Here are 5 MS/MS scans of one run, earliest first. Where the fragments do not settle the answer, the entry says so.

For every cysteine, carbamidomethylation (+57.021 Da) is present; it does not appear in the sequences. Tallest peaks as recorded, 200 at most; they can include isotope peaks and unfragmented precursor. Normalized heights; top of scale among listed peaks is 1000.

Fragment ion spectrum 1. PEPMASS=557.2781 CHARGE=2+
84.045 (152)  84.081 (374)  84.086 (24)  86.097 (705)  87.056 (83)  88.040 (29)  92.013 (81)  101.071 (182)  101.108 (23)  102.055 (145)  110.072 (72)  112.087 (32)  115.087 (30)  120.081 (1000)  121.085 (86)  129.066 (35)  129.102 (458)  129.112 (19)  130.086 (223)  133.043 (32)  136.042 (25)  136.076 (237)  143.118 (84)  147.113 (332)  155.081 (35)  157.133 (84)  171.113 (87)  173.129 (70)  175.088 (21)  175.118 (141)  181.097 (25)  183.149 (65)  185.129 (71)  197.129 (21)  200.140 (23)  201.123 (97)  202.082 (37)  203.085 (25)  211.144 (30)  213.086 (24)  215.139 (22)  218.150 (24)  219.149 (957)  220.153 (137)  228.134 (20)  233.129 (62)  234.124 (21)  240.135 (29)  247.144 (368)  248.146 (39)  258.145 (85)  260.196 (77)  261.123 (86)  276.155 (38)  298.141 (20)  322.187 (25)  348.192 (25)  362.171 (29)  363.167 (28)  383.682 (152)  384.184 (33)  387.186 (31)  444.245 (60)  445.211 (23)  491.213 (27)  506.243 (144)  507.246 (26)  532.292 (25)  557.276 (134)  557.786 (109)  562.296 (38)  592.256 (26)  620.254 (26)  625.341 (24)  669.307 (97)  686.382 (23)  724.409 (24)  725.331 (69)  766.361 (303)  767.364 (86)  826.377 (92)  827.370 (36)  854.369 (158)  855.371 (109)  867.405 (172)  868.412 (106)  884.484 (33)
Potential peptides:
#1 FVTPYTEEK | secure, 99%
Theoretical neutral mass: 1112.5390 Da; Intensity explained: 66%; Protein's organism: Phaeocystis antarctica; Precursor neutral mass: 1112.542 Da
Labelled peaks: 84.045 -> immonium E-H2O, 84.081 -> immonium K-NH3, 101.108 -> immonium K, 102.055 -> immonium E, 120.081 -> immonium F, 121.085 -> immonium F 13C, 129.102 -> y1-H2O, 130.086 -> y1-NH3, 136.076 -> immonium Y, 147.113 -> y1, 173.129 -> VT-CO internal, 201.123 -> VT internal, 219.149 -> a2, 220.153 -> a2 13C, 233.129 -> PY-CO internal, 247.144 -> b2, 248.146 -> b2 13C, 258.145 -> y2-H2O, 261.123 -> PY internal, 276.155 -> y2, 348.192 -> b3, 362.171 -> TPY internal, 383.682 -> y6++, 384.184 -> y6++ 13C, 387.186 -> y3-H2O, 491.213 -> PYTE internal, 506.243 -> y4, 507.246 -> y4 13C, 557.276 -> prec++, 620.254 -> PYTEE internal, 669.307 -> y5, 766.361 -> y6, 767.364 -> y6 13C, 867.405 -> y7, 868.412 -> y7 13C

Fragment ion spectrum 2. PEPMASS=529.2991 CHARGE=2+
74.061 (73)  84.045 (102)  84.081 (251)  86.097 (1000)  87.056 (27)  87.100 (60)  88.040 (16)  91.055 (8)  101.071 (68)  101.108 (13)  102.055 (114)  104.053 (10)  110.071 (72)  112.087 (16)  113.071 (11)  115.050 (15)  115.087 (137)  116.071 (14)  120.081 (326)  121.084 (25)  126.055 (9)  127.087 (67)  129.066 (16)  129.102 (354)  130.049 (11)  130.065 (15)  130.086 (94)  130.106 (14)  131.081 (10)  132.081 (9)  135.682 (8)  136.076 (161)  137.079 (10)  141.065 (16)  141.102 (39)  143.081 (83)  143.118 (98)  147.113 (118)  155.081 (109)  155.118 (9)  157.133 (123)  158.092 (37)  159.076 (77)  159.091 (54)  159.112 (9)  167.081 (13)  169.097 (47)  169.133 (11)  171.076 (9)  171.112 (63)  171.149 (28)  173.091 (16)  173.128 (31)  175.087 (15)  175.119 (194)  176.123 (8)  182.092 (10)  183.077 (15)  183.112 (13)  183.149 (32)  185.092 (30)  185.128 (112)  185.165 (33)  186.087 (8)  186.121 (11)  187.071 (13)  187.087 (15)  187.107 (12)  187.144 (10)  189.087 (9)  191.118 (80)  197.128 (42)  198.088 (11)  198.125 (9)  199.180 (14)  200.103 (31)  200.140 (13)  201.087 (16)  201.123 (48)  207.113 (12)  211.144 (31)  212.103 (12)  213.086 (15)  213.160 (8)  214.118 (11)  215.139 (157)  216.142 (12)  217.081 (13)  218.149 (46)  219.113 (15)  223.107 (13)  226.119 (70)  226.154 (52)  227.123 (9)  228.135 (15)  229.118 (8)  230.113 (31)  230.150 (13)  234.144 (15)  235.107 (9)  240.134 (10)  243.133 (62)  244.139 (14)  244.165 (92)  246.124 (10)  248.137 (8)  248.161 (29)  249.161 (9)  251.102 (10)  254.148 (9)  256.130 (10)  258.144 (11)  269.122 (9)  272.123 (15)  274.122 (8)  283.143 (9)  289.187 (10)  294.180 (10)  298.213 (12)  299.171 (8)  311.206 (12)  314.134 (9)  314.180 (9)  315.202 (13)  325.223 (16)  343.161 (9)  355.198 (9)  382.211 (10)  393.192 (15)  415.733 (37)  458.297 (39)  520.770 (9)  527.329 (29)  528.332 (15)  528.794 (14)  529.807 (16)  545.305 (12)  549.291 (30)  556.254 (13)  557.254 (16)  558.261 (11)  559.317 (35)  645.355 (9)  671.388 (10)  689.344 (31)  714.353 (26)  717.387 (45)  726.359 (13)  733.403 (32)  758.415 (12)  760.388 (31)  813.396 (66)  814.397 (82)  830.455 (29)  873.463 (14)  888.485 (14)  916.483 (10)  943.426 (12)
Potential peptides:
#1 VAGPALSDLSK | probable, 95%
Theoretical neutral mass: 1056.5815 Da; Intensity explained: 35%; Protein's organism: Phaeocystis antarctica; Precursor neutral mass: 1056.584 Da
Labelled peaks: 84.081 -> immonium K-NH3, 86.097 -> immonium L/I, 87.100 -> immonium L/I 13C, 88.040 -> immonium D, 101.108 -> immonium K, 129.102 -> y1-H2O, 130.086 -> y1-NH3, 143.118 -> a2, 147.113 -> y1, 171.112 -> b2, 200.140 -> a3, 226.119 -> AGP internal, 227.123 -> AGP internal 13C, 228.135 -> b3, 234.144 -> y2, 415.733 -> y8++, 549.291 -> y5, 645.355 -> y6-NH3, 733.403 -> y7, 830.455 -> y8
Probably co-isolated: AAGTSGLWAPK/2 at m/z 529.79, with 143.081 -> b2, 200.103 -> b3, 244.165 -> y2, 315.202 -> y3, 671.388 -> y6, 758.415 -> y7, 916.483 -> y9

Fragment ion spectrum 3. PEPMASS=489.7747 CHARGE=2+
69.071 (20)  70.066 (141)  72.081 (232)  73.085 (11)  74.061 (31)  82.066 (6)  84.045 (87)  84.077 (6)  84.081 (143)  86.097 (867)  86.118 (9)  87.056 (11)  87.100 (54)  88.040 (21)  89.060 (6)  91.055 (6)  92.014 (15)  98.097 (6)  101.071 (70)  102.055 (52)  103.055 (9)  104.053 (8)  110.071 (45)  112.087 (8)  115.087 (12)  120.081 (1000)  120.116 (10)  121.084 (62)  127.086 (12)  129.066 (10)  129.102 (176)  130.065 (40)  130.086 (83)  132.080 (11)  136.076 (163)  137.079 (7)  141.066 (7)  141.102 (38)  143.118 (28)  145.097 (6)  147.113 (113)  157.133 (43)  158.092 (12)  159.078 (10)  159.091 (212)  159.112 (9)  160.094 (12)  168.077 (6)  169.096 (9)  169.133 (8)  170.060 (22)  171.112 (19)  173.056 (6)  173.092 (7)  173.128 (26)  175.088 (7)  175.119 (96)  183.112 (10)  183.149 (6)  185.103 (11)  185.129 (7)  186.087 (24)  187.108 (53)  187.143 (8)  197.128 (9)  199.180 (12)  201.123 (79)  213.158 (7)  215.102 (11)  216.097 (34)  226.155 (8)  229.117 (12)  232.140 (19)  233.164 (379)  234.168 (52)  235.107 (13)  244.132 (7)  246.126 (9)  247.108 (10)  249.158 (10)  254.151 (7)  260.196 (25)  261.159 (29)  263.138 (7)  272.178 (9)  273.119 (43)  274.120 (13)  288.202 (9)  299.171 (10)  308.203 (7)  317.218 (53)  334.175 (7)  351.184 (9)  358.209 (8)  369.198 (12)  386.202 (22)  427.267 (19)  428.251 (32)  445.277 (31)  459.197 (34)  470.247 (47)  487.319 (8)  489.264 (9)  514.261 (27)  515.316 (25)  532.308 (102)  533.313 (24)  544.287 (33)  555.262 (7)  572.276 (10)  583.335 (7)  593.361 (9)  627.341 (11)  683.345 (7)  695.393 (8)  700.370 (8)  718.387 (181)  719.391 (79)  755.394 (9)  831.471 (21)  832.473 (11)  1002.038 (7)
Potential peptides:
#1 FLWSQGIK | secure, 99%
Theoretical neutral mass: 977.5335 Da; Intensity explained: 70%; Protein's organism: Phaeocystis antarctica; Precursor neutral mass: 977.535 Da
Labelled peaks: 84.045 -> immonium Q-NH3, 84.081 -> immonium K-NH3, 86.097 -> immonium L/I, 87.100 -> immonium L/I 13C, 101.071 -> immonium Q, 120.081 -> immonium F, 121.084 -> immonium F 13C, 129.102 -> y1-H2O, 130.086 -> y1-NH3, 143.118 -> GI-CO internal, 147.113 -> y1, 158.092 -> QG-CO internal, 159.091 -> immonium W, 160.094 -> immonium W 13C, 171.112 -> GI internal, 186.087 -> QG internal, 216.097 -> SQ internal, 233.164 -> a2, 234.168 -> a2 13C, 260.196 -> y2, 261.159 -> b2, 273.119 -> SQG internal, 274.120 -> WS internal, 299.171 -> QGI internal, 317.218 -> y3, 351.184 -> y6-NH3++, 386.202 -> SQGI internal, 427.267 -> y4-H2O, 428.251 -> y4-NH3, 445.277 -> y4, 459.197 -> WSQG internal, 532.308 -> y5, 533.313 -> y5 13C, 700.370 -> y6-H2O, 718.387 -> y6, 719.391 -> y6 13C, 831.471 -> y7, 832.473 -> y7 13C

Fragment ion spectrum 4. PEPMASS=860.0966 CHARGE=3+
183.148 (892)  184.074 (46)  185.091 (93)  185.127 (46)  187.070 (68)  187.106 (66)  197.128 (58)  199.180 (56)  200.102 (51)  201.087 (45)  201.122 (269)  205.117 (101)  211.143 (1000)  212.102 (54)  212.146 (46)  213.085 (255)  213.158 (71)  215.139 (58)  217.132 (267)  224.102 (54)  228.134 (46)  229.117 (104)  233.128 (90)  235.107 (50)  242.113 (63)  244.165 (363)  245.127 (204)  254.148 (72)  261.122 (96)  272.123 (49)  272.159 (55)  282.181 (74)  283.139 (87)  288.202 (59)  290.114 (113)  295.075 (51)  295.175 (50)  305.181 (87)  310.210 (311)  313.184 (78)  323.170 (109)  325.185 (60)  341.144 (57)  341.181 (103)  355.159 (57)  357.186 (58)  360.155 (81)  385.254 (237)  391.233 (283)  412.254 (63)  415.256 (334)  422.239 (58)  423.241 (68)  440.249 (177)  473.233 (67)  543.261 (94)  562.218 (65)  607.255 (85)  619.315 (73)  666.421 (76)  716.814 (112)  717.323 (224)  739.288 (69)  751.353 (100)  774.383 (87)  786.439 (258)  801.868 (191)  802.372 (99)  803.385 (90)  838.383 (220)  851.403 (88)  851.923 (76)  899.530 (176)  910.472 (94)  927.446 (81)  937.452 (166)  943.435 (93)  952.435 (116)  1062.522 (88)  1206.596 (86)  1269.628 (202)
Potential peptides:
#1 AAM(ox)M(ox)GITGMITHNALGVDSLFPIVS | favoured, 80%
#2 AAM(ox)MGITGM(ox)ITHNALGVDSLFPIVS | outside chance, 5%
Localization is not certain.
Protein's organism: Phaeocystis antarctica; Precursor neutral mass: 2577.268 Da
Labelled peaks, taking the likeliest candidate: 187.106 -> y2-H2O, 205.117 -> y2, 290.114 -> b3, 415.256 -> y4, 607.255 -> b6, 716.814 -> b14++, 801.868 -> b16++, 802.372 -> b16++ 13C, 851.403 -> b17++, 943.435 -> b19-H2O++, 952.435 -> b19++

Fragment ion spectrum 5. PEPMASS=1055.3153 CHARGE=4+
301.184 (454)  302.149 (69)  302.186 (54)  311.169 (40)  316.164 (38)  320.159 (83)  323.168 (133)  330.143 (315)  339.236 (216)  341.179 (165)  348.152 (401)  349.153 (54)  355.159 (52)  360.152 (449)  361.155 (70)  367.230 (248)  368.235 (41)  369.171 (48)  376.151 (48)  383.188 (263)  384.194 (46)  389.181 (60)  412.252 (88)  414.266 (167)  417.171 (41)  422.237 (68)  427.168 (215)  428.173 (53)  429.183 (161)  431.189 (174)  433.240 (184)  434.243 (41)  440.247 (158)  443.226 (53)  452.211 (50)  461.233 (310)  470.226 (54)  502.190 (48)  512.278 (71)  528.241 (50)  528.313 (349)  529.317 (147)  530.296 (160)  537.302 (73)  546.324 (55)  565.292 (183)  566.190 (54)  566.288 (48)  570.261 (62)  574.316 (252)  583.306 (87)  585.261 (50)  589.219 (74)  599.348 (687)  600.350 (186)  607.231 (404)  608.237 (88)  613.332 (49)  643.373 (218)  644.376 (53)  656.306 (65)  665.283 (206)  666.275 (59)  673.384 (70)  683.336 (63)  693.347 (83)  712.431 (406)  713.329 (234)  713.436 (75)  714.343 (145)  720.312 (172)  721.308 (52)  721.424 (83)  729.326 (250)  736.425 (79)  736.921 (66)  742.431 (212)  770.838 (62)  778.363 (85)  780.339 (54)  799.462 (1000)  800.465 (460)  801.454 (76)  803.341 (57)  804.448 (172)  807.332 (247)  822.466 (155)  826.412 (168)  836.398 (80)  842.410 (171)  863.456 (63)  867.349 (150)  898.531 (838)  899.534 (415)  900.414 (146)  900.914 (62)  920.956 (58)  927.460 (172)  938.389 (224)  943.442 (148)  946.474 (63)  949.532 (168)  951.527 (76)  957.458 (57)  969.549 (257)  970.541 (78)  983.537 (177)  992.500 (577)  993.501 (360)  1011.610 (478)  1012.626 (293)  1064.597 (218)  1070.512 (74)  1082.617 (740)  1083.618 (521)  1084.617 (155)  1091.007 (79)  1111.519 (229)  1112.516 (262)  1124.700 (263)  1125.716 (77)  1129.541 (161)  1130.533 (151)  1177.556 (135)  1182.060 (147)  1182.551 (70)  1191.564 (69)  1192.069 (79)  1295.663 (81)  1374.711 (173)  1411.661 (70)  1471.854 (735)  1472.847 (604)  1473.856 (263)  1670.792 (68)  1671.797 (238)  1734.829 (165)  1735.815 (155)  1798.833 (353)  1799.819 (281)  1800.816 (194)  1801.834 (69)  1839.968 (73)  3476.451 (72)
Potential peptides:
#1 TLLPHSDVEPSSM(ox)M(ox)LQPVGESLPIGVPSYLLVSLANLGPK | probable, 90%
Theoretical neutral mass: 4217.2004 Da; Intensity explained: 45%; Protein's organism: Phaeocystis antarctica; Precursor neutral mass: 4217.232 Da
Labelled peaks: 301.184 -> y3, 302.186 -> y3 13C, 330.143 -> PSY-H2O internal, 341.179 -> GVPS internal, 348.152 -> PSY internal, 349.153 -> PSY internal 13C, 367.230 -> PIGV internal, 368.235 -> PIGV internal 13C, 383.188 -> PVGE internal, 384.194 -> PVGE internal 13C, 389.181 -> M(ox)LQ internal, 412.252 -> LANL internal, 414.266 -> y4, 470.226 -> PVGES internal, 528.313 -> y5, 529.317 -> y5 13C, 566.190 -> PSSM(ox)M(ox) internal, 583.306 -> PVGESL internal, 599.348 -> y6, 600.350 -> y6 13C, 665.283 -> PHSDVE internal, 673.384 -> PSYLLV internal, 712.431 -> y7, 713.436 -> y7 13C, 736.425 -> y14++, 736.921 -> y14++ 13C, 799.462 -> y8, 800.465 -> y8 13C, 863.456 -> b8, 898.531 -> y9, 899.534 -> y9 13C, 992.500 -> b9, 993.501 -> b9 13C, 1011.610 -> y10, 1091.007 -> b20++, 1124.700 -> y11, 1182.060 -> b22-H2O++, 1471.854 -> y14, 1472.847 -> y14 13C, 1473.856 -> y14 13C2, 1734.829 -> b16-CH4SO, 1798.833 -> b16

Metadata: The sample originates from Phaeocystis antarctica. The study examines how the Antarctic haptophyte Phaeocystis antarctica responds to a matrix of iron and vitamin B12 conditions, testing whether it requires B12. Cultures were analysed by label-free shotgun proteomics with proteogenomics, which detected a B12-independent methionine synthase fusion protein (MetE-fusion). The digest was prepared with trypsin. The spectra were recorded on Q Exactive.